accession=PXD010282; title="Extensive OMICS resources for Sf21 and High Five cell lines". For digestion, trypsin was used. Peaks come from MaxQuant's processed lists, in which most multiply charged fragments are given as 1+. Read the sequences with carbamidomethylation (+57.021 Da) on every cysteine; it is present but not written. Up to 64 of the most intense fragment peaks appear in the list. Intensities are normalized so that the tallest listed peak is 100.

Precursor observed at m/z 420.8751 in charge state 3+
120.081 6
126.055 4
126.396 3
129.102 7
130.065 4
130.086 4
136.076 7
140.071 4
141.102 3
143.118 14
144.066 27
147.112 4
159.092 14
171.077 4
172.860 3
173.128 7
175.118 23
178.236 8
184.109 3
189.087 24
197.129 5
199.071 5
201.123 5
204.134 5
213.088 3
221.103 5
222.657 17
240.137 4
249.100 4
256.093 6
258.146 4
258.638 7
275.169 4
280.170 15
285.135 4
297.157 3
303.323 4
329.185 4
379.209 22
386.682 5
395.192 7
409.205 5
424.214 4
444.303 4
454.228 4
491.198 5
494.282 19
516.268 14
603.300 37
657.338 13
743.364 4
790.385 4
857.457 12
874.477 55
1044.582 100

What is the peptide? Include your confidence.
  QTELWSHFGR, 99%

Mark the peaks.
{"F immonium": 120.08, "W immonium": 159.09, "y1": 175.12, "b2-NH3": 213.09, "y4++": 258.64, "y3": 379.21, "y6-NH3++": 386.68, "y6++": 395.19, "b4-H2O": 454.23, "y4": 516.27, "y5": 603.30}

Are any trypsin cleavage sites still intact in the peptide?
There are none.

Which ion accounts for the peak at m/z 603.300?
The signal at m/z 603.300 is annotated y5: the last 5 residues (SHFGR), charge 1+.

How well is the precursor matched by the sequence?
Taking 420.8755 as the calculated m/z, the error equals -1.0 ppm.